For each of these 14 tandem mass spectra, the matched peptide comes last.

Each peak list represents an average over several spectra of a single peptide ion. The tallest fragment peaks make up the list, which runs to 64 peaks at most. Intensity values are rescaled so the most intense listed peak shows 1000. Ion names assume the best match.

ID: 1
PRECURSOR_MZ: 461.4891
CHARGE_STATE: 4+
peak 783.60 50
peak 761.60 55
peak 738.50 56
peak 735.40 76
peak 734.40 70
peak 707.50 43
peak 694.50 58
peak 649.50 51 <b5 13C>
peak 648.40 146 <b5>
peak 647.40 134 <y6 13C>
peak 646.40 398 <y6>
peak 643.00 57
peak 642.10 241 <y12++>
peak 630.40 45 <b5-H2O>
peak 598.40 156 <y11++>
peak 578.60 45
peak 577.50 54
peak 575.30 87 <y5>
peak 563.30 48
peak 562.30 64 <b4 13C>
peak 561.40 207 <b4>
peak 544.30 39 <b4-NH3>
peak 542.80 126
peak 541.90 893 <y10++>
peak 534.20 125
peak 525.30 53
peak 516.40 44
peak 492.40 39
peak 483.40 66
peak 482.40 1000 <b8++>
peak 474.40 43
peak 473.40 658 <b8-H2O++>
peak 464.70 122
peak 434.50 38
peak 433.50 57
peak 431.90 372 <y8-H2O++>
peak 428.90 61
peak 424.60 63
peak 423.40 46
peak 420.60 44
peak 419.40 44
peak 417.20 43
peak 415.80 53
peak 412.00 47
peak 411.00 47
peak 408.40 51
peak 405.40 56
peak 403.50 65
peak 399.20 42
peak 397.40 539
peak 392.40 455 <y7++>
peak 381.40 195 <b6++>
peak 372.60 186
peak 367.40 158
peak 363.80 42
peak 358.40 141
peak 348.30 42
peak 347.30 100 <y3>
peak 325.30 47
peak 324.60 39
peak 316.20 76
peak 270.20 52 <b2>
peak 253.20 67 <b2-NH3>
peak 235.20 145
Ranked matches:
1. IRYQSLSDPHALDAEK (prob. 99%)
Intensity explained: 61%

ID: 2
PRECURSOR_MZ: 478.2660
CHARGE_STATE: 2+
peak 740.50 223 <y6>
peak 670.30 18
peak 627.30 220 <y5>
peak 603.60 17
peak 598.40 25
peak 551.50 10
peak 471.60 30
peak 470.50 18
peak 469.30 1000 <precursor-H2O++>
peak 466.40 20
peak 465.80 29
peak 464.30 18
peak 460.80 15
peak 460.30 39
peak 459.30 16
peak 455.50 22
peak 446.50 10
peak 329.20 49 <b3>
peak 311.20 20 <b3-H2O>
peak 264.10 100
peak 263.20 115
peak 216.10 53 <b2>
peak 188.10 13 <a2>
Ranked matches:
1. NTIYVFAK (prob. 90%)
Intensity explained: 76%

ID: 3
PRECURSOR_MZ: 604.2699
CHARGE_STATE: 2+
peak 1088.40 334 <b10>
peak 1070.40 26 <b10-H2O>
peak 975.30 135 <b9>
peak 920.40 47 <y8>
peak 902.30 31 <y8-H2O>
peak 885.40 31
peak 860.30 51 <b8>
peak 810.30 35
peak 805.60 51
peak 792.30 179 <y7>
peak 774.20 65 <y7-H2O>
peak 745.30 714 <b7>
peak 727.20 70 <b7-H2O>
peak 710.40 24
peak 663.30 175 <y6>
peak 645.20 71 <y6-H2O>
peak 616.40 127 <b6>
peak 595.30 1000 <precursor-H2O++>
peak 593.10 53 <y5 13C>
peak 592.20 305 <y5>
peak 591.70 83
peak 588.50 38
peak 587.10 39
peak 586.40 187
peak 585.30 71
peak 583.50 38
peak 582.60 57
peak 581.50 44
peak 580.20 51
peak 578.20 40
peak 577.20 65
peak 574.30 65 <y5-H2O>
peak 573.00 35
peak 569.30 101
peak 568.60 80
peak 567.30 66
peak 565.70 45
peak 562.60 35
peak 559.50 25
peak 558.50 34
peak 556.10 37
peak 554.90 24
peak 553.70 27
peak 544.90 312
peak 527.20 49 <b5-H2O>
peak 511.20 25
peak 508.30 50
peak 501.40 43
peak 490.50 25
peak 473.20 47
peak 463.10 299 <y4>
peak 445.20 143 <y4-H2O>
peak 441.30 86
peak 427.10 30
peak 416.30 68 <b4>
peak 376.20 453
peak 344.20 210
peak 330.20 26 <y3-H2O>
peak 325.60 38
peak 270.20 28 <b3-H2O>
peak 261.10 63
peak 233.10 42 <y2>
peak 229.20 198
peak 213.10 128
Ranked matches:
1. SSIQEAEDDLT (prob. 99%)
Intensity explained: 57%

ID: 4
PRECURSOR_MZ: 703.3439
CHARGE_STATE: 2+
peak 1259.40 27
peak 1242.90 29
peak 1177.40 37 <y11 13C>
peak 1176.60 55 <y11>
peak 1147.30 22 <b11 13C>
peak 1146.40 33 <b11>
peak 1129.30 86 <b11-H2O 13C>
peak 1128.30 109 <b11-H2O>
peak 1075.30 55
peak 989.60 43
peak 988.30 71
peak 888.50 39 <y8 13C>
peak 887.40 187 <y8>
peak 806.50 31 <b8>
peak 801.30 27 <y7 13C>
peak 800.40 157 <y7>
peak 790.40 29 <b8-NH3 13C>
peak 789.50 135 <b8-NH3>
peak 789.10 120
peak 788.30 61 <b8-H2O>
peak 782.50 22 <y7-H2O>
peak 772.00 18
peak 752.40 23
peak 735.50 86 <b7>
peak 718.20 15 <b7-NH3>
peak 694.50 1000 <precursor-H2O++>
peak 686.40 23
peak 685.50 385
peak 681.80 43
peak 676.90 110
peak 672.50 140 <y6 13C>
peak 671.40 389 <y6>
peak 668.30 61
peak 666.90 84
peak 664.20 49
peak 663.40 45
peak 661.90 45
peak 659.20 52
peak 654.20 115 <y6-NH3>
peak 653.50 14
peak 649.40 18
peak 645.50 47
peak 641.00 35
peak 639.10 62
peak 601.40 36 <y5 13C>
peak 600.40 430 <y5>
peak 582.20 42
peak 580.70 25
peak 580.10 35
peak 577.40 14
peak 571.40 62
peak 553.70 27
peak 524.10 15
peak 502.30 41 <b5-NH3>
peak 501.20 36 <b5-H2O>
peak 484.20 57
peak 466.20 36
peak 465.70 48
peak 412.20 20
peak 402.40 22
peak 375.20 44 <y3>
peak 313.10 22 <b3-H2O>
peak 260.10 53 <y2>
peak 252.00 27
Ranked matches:
1. QTTSTSEAPQDLK (prob. 99%)
Intensity explained: 65%

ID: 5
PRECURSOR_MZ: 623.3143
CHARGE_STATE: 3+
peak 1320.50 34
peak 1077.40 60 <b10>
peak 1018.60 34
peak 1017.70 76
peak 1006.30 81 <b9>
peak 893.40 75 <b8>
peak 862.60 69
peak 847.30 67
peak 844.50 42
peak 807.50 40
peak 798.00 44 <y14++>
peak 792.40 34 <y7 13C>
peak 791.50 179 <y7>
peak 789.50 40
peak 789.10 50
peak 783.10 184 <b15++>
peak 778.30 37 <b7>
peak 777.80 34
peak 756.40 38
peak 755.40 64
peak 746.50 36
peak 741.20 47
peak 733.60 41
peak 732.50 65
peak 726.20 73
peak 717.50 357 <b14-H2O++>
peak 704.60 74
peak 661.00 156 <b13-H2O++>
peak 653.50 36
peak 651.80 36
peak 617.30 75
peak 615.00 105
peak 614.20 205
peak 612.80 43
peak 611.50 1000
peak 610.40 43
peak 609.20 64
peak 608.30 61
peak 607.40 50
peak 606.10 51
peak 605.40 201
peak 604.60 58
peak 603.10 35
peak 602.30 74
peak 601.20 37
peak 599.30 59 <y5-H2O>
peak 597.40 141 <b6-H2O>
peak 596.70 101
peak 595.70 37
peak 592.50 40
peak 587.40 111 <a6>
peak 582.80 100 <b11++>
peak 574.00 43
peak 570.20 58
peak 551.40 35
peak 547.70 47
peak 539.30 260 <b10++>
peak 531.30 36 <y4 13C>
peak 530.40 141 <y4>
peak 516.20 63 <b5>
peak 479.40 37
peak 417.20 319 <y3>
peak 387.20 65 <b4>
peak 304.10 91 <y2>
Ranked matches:
1. SGELEVYDIASSSLIER (prob. 99%)
Intensity explained: 43%

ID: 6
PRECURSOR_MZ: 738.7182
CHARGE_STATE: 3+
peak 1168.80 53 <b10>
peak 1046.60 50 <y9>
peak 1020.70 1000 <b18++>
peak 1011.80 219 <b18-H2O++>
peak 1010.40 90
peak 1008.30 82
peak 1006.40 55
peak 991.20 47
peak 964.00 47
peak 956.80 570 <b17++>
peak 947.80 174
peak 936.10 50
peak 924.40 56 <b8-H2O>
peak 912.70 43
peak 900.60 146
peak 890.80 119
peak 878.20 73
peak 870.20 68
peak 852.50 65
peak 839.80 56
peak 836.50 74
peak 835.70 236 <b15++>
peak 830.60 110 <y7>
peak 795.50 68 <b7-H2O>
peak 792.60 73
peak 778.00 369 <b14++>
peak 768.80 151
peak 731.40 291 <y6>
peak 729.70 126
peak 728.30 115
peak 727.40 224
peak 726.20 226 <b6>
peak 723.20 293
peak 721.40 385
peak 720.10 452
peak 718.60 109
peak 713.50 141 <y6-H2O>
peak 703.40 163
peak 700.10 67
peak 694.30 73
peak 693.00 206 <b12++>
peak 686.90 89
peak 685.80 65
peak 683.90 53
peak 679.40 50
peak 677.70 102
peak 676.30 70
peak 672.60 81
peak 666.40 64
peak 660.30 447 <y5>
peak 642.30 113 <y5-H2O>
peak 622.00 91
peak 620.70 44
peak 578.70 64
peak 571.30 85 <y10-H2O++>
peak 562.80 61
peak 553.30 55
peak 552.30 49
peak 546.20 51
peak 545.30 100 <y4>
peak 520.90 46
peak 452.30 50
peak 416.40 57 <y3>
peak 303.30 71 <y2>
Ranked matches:
1. LSHIQFSELLTDVADELQR (prob. 99%)
Intensity explained: 50%

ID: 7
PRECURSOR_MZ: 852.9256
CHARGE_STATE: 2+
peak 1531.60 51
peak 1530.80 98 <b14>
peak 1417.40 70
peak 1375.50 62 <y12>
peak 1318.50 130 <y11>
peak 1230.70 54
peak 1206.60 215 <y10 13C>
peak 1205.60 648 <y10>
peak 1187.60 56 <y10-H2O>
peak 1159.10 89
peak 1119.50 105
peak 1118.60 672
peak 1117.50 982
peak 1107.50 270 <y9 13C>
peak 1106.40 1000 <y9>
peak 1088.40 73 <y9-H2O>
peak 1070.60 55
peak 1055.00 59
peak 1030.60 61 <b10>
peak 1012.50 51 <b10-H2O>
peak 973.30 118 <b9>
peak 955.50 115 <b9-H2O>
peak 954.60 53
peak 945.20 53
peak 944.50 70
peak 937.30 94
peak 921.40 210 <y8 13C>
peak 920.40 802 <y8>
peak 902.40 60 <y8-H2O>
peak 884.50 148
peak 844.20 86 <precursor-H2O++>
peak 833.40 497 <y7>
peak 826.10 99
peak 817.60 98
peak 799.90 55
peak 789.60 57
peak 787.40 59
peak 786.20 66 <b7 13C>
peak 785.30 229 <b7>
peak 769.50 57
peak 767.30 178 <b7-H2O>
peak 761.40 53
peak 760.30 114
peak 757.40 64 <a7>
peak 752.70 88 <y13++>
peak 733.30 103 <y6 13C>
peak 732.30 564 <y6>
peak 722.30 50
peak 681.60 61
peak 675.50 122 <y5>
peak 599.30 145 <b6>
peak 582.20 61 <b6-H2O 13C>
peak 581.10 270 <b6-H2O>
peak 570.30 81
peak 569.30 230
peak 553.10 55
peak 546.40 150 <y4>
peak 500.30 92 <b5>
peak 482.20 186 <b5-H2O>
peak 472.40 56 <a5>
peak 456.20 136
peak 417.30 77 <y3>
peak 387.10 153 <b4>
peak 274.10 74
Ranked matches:
1. SIEGIVWSTGEEELR (prob. 99%)
Intensity explained: 65%

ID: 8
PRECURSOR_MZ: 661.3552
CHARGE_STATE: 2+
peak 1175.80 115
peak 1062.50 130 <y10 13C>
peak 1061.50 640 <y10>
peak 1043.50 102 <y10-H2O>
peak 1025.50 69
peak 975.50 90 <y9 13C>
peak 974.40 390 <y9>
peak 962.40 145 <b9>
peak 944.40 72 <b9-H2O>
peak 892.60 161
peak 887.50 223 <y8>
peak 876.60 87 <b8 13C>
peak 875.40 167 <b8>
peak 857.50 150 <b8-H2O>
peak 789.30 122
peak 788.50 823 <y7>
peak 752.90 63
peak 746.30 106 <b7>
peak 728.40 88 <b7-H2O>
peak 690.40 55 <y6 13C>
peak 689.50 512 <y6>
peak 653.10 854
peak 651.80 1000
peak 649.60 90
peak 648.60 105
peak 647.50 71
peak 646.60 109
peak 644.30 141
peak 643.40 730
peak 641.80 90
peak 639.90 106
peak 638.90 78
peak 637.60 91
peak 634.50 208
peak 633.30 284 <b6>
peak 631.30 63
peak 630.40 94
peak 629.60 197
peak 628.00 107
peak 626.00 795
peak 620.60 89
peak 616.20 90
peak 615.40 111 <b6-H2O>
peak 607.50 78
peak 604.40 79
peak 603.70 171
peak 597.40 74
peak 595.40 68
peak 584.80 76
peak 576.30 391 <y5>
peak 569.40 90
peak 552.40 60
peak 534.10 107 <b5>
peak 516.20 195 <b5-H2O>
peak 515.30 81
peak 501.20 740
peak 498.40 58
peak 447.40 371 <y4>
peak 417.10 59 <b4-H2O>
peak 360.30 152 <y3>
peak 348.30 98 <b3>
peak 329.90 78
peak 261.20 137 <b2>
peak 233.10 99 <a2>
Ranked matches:
1. M[Oxidation]LSSVVLESNVK (prob. 99%)
Intensity explained: 44%

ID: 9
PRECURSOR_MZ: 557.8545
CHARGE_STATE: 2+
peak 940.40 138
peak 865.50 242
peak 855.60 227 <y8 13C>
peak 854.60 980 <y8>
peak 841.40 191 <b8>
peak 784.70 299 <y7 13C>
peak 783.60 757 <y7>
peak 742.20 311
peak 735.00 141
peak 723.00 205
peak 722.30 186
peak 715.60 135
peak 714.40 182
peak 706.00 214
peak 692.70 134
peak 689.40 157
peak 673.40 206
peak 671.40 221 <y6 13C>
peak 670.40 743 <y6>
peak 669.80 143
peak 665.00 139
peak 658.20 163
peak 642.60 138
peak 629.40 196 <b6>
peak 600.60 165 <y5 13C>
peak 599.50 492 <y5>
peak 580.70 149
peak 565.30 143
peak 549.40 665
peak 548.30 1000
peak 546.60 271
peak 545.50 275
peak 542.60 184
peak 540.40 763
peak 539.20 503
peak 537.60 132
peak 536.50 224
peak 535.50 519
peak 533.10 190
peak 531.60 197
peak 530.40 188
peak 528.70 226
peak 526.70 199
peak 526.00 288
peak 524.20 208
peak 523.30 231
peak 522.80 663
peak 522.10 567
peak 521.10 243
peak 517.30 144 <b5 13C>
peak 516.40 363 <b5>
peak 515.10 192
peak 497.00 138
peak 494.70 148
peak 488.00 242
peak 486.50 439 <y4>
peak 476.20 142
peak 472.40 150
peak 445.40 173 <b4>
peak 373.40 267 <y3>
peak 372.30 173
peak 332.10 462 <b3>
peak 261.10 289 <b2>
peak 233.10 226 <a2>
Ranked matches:
1. M[Oxidation]IALAILVVR (prob. 99%)
Intensity explained: 36%

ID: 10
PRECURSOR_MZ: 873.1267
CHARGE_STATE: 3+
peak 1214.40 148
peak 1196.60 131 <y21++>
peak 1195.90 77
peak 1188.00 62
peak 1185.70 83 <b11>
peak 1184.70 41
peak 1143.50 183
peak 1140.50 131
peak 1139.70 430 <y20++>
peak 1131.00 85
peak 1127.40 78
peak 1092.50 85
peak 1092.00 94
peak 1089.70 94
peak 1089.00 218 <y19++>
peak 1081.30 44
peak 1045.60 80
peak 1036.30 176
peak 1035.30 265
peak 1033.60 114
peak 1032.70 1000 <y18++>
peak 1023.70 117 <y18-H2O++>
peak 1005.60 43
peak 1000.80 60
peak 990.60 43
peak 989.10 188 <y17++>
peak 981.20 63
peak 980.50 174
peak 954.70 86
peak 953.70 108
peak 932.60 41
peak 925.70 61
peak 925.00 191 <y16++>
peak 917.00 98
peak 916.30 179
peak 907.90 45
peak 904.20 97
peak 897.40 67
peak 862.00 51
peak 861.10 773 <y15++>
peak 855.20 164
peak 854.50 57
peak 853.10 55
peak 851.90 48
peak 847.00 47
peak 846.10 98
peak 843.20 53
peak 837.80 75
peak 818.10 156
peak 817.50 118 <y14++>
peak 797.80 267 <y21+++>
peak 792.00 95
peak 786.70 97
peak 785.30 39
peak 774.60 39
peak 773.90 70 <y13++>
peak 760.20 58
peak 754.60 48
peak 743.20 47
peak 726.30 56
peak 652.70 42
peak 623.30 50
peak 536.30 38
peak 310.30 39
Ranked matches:
1. LLITLSQQSSNEM[Oxidation]ELGHVYVALR (prob. 99%)
Intensity explained: 45%

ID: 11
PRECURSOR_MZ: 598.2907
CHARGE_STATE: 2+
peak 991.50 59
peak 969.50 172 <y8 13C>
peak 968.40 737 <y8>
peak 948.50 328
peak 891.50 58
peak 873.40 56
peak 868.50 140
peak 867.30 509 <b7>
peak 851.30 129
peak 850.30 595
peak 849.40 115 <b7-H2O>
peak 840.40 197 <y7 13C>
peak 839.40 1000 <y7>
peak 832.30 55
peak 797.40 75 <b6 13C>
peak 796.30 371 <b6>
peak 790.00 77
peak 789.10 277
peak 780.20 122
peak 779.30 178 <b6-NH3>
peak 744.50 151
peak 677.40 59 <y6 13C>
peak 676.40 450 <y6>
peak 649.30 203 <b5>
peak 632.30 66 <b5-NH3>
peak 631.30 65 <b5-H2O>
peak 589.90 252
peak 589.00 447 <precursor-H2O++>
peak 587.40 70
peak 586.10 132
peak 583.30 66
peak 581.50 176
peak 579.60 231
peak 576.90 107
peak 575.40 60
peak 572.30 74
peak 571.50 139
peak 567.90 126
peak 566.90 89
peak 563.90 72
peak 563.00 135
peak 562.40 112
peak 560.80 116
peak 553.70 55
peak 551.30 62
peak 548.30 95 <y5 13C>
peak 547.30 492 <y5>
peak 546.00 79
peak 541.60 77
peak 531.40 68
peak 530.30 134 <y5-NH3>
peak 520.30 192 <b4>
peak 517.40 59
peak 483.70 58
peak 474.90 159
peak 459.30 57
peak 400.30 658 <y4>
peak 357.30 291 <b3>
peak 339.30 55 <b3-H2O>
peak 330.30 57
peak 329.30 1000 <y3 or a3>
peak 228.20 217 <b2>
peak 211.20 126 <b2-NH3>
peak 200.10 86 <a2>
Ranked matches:
1. NLEYEFAPGR (prob. 99%)
Intensity explained: 63%

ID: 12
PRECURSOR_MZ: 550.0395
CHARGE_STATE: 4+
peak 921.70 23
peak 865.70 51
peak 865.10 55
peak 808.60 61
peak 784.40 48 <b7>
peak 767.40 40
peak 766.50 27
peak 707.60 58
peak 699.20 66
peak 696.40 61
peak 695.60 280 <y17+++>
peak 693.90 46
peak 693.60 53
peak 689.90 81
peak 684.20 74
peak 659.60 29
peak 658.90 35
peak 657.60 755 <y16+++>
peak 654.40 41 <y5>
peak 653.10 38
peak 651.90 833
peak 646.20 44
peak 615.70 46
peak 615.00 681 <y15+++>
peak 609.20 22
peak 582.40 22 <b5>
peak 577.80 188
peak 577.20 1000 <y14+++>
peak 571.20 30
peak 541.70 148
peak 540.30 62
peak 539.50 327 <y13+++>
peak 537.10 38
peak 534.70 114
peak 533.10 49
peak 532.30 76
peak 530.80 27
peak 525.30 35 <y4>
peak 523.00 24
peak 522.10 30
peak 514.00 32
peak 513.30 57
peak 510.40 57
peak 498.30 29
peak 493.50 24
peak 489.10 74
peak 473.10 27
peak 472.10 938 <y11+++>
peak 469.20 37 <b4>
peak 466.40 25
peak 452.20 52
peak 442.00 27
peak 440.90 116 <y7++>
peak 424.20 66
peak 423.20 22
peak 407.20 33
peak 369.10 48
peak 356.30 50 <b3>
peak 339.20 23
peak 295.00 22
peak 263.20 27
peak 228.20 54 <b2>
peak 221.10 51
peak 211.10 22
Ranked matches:
1. LNQILSDFRDDLLEHNVR (prob. 99%)
Intensity explained: 57%

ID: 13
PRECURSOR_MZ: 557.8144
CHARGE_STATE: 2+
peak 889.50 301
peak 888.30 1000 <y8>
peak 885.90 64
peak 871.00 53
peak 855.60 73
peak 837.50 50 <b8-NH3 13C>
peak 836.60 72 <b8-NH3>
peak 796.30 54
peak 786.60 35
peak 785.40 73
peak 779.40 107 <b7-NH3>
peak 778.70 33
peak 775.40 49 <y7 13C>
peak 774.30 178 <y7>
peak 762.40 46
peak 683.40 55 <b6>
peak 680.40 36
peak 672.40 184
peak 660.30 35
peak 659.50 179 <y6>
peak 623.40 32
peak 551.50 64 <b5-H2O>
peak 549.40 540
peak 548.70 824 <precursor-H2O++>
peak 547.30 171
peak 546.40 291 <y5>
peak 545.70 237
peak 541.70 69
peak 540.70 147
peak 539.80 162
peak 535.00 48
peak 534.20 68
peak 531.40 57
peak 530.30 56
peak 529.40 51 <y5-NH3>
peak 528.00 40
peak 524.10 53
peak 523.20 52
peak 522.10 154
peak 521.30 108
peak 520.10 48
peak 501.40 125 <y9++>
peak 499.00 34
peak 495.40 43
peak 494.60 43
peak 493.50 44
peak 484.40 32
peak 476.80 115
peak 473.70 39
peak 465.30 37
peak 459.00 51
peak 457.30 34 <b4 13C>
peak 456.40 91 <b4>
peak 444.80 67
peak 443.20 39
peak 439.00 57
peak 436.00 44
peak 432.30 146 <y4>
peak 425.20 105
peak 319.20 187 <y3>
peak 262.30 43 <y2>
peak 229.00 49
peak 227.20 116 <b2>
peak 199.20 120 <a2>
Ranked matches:
1. LLNDLNLGSR (prob. 99%)
Intensity explained: 50%

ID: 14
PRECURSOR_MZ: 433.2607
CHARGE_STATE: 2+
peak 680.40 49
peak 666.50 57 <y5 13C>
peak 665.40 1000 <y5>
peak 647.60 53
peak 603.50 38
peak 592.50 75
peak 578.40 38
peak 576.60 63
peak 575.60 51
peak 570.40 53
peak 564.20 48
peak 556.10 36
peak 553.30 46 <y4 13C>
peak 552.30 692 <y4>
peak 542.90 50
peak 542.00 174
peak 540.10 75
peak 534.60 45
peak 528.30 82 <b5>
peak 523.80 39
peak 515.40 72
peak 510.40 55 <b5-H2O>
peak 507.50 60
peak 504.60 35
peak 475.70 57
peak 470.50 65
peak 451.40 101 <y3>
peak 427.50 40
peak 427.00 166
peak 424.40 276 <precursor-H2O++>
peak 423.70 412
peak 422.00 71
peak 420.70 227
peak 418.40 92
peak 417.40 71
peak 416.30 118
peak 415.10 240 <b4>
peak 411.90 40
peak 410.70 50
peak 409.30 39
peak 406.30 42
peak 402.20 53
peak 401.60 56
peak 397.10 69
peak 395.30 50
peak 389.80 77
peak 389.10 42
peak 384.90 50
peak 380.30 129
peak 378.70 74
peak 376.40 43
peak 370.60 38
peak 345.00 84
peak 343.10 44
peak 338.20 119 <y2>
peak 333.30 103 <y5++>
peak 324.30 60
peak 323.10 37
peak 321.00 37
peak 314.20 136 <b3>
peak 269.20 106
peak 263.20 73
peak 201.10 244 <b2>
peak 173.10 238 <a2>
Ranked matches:
1. SLITLYR (prob. 98%)
Intensity explained: 48%

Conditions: Organism: Schizosaccharomyces pombe. Dissociation method: CID. The fragment scans are low resolution (about ±0.5 m/z).